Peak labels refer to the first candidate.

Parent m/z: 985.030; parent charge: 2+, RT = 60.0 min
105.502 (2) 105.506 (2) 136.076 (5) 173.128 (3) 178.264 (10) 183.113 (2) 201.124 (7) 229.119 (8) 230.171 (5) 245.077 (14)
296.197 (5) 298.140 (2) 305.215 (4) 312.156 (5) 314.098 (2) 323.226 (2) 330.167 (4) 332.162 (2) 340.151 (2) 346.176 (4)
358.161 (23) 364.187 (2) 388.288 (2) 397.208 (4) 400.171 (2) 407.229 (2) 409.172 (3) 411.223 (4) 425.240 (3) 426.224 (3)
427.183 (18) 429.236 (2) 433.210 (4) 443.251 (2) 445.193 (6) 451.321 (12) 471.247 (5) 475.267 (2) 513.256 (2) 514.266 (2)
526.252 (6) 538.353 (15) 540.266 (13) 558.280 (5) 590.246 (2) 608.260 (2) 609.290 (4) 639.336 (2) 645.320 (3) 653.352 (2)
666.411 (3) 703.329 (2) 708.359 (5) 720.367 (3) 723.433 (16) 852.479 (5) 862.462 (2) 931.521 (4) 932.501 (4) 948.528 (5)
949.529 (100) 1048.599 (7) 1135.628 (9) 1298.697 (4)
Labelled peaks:
- 451.32: y1
- 538.35: y2
- 666.41: y3
- 723.43: y4
- 852.48: y5
- 949.53: y6
- 1048.60: y7
- 1135.63: y8
- 1298.70: y9
- 229.12: b2
- 358.16: b3
- 471.25: b4
- 558.28: b5
- 931.52: y6-18
- 932.50: y6-17
- 862.46: y13-17^2
- 340.15: b3-18
- 540.27: b5-18
- 653.35: b6-18
- 201.12: a2
- 330.17: a3
- 443.25: a4
- 245.08: int DE
- 346.18: int SLY-18
- 364.19: int SLY
- 445.19: int DELS
- 136.08: immonium Y
- 305.22: whole tag
Match: IDELSLYSVPEGQSK[TMTpro], probability 0.99
Modifications: a TMTpro tag on K15
Chemical formula: C81[13C]7H142N18[15N]2O30
Theoretical neutral mass: 1968.0376 Da
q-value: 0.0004
Protein: MICOS complex subunit Mic26 (Apoo, Q9DCZ4)
Protein positions: 37-51
Taxon: Mus musculus

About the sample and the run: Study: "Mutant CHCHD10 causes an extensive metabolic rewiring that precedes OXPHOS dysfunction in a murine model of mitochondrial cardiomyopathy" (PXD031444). In terms of species, the sample is from Mus musculus. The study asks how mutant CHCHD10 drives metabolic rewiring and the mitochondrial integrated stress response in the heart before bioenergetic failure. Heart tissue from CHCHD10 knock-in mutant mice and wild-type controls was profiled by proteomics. enzyme=trypsin. Instrument = Orbitrap Fusion Lumos; fragmentation = HCD.